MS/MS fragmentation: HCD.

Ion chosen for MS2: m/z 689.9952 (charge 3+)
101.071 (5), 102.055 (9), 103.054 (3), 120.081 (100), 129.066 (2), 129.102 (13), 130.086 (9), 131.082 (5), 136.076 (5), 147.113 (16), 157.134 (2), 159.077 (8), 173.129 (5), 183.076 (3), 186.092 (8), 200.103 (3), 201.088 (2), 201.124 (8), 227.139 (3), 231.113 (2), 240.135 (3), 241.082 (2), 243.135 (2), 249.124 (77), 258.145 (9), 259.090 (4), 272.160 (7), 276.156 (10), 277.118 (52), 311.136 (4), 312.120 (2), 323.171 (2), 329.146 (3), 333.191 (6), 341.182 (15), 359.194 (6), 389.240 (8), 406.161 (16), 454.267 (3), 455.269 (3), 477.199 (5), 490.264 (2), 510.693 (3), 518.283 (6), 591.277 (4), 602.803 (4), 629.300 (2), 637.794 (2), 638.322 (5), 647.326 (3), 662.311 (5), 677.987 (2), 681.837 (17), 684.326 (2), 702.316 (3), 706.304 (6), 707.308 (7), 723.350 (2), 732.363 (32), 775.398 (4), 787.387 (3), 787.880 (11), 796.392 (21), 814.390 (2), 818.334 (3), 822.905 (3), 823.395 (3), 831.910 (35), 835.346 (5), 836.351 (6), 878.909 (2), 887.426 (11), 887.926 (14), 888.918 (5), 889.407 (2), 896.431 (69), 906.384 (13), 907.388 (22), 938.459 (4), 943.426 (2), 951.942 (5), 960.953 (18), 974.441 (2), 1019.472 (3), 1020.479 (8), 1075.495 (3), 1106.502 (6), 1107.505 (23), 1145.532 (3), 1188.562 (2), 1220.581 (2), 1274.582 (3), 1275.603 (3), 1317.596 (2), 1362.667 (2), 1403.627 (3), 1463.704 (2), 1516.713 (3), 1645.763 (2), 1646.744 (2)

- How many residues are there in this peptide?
  It has 17 residues.

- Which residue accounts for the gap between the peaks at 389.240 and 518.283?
  Delta = 129.043; match: glutamate (E) (residue mass 129.043).

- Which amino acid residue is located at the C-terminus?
  That is lysine (K).

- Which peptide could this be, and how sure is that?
  FEEAQTSAC[+57.0215]RLQEELEK 0.99

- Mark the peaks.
  - imm Q, 101.071
- imm E, 102.055
- imm F, 120.081
- y(1)-H2O, 129.102
- y(1)-NH3, 130.086
- int. SA-CO, 131.082
- y(1), 147.113
- int. SA, 159.077
- int. EA-H2O, 183.076
- int. AQ, 200.103
- int. EA, 201.088
- int. EL, 243.135
- a(2), 249.124
- y(2)-H2O, 258.145
- y(2), 276.156
- b(2), 277.118
- int. EAQ-H2O, 311.136
- int. EAQ, 329.146
- y(3), 389.240
- b(3), 406.161
- b(4), 477.199
- y(4), 518.283
- y(9)++, 602.803
- y(10)++, 638.322
- y(5), 647.326
- y(11)++, 681.837
- b(6), 706.304
- y(12)-H2O++, 723.350
- y(12)++, 732.363
- y(13)-H2O++, 787.387
- y(13)-NH3++, 787.880
- y(13)++, 796.392
- y(14)-H2O++, 822.905
- y(14)-NH3++, 823.395
- y(14)++, 831.910
- y(15)-H2O++, 887.426
- y(15)-NH3++, 887.926
- y(15)++, 896.431
- y(16)-H2O++, 951.942
- y(16)++, 960.953
- y(11), 1362.667
- b(12)-H2O, 1403.627
- y(12), 1463.704

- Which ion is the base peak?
  m/z 120.081 is due to imm F, that is, the immonium ion of phenylalanine.

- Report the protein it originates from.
  Ribosome-binding protein 1 (RRBP1, Q9P2E9), residues 1315 to 1331.